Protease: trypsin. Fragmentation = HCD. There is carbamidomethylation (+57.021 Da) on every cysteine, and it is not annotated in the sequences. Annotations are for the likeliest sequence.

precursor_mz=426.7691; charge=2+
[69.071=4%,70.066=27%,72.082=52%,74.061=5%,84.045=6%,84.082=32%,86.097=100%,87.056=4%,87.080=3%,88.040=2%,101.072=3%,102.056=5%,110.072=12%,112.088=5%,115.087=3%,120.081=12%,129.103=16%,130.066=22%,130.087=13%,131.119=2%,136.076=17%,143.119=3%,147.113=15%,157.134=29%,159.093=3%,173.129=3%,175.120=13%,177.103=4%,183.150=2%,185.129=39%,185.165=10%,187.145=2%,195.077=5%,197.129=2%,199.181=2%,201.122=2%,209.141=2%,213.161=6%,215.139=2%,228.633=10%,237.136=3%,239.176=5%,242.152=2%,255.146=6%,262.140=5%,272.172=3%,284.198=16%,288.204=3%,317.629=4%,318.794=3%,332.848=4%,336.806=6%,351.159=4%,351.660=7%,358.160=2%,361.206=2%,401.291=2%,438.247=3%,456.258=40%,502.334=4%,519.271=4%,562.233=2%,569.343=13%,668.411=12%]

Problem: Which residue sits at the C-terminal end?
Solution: Arginine (R)

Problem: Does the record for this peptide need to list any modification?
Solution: None to report.

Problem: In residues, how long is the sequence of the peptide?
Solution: The peptide is 8 residues long.

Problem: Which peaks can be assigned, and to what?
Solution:
m/z 175.120: y1
m/z 272.172: y2
m/z 456.258: y4
m/z 228.633: y4^2
m/z 569.343: y5
m/z 668.411: y6
m/z 185.129: b2
m/z 284.198: b3
m/z 255.146: y2-17
m/z 438.247: y4-18
m/z 157.134: a2
m/z 185.165: internal LV-28
m/z 213.161: internal LV
m/z 70.066: Imm-P
m/z 72.082: Imm-V
m/z 86.097: Imm-L/I
m/z 112.088: Imm-R-17

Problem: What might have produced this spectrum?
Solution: ALVLPSPR - 0.95

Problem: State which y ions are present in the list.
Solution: y1, y2, y4, y5 and y6.

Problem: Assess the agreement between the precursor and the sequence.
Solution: That is an error of +0.9 ppm, since the calculated m/z is 426.7687.